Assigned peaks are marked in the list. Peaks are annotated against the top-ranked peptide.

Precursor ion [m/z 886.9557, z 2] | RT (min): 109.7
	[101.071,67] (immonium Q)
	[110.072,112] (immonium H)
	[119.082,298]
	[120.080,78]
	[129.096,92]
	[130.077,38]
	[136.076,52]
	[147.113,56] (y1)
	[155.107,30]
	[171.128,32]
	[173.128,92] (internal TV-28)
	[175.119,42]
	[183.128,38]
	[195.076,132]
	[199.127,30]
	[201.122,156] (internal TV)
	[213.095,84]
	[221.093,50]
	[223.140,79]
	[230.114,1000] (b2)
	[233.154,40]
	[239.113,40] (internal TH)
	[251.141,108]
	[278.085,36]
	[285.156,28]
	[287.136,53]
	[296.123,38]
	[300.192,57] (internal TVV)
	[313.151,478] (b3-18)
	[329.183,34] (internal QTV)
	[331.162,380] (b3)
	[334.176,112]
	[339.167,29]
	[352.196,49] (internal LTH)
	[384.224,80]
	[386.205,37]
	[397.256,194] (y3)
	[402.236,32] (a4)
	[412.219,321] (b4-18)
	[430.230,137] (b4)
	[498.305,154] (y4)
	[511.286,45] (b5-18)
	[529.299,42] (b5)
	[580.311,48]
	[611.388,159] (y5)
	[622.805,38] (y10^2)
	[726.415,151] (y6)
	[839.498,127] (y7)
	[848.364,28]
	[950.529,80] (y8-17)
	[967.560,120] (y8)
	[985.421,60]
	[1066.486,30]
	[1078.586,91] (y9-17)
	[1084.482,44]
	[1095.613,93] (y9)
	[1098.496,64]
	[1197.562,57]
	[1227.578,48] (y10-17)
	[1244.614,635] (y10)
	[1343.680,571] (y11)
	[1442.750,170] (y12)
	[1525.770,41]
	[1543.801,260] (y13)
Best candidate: TQTVVC[Methylthio]QQLDLTHLK (confident)
Molecular formula: C75H129N21O24S2
Calculated mass: 1771.8961 Da
Precursor mass error: +0.4 ppm
Explained intensity: 75%
Bonds covered: 12 of 14
Neutral mass: 1771.897 Da
Order taken from the database: T1-Q2, H13-L14

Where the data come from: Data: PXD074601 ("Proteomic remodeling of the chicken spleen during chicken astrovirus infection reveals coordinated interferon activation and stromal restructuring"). The origin of the sample is Gallus gallus. Conditions of this sample: strain: specific-pathogen-free White Leghorn; material: spleen; time: 4 days post-infection. enzyme=trypsin. For these measurements the instrument was Q Exactive.